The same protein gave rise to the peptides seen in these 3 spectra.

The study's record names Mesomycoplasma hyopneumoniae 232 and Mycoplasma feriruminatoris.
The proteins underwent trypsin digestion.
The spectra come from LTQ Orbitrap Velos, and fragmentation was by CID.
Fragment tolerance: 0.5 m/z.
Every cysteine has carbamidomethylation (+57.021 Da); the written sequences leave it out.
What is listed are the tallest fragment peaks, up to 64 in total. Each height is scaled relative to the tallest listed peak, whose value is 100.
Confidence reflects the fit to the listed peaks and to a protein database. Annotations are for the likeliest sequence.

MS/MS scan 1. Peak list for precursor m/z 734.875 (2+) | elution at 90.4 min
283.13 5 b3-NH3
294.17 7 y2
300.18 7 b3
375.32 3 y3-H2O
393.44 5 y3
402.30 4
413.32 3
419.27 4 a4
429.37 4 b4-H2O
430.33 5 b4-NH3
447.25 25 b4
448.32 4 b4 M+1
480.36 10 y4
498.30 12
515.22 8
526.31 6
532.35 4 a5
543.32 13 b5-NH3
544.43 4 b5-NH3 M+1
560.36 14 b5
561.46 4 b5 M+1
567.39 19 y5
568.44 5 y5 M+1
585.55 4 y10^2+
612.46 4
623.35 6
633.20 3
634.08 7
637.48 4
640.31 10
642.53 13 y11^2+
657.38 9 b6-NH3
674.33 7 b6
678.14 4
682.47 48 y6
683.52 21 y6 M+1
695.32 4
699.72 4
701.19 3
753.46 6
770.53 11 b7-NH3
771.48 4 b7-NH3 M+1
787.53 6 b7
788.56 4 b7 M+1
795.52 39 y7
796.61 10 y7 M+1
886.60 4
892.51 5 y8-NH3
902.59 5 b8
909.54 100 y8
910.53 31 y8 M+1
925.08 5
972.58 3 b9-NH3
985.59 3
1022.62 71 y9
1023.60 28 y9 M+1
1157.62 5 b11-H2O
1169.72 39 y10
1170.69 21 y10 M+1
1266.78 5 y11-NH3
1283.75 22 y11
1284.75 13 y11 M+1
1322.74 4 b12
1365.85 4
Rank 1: NANFLNLDSSVFK
Certainty: 99%

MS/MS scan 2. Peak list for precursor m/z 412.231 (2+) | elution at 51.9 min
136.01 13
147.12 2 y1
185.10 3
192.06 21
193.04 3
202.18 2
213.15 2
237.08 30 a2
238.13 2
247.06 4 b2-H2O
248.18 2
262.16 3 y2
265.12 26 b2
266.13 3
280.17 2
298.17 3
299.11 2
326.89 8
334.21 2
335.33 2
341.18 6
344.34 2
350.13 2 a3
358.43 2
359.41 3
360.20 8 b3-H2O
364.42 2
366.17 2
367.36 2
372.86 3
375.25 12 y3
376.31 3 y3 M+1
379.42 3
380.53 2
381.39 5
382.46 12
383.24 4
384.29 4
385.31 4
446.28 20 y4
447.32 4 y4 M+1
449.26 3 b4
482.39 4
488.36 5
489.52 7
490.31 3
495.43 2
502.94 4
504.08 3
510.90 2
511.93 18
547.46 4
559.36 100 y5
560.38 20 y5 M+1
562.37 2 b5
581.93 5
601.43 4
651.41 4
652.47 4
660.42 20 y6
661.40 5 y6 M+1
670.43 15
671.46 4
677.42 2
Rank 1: YTLALDK
Certainty: 99%

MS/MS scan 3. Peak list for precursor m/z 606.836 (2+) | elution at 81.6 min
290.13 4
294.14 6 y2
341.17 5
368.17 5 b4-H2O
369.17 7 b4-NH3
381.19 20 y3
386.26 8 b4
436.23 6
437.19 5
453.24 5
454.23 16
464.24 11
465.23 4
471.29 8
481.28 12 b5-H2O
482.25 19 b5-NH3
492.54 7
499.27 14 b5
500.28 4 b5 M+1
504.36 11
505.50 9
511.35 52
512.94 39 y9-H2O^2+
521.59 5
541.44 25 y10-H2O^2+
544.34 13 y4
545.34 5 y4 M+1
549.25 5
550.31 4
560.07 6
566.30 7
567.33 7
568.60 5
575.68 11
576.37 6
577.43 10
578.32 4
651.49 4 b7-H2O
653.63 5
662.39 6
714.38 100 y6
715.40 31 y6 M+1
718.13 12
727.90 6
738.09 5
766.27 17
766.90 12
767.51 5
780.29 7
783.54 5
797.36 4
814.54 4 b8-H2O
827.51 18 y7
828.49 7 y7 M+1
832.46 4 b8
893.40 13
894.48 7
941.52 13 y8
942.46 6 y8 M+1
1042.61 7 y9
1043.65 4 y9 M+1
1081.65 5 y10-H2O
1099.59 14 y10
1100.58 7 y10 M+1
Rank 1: IGTNILGYSFK
Certainty: 99%

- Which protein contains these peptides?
  ABC transporter domain-containing protein (mhp395, Q600Q9, Mesomycoplasma hyopneumoniae).

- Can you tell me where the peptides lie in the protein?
  IGTNILGYSFK (94-104), NANFLNLDSSVFK (111-123), YTLALDK (293-299).

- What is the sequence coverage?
  The protein has 766 residues and they cover 31 of them (4%).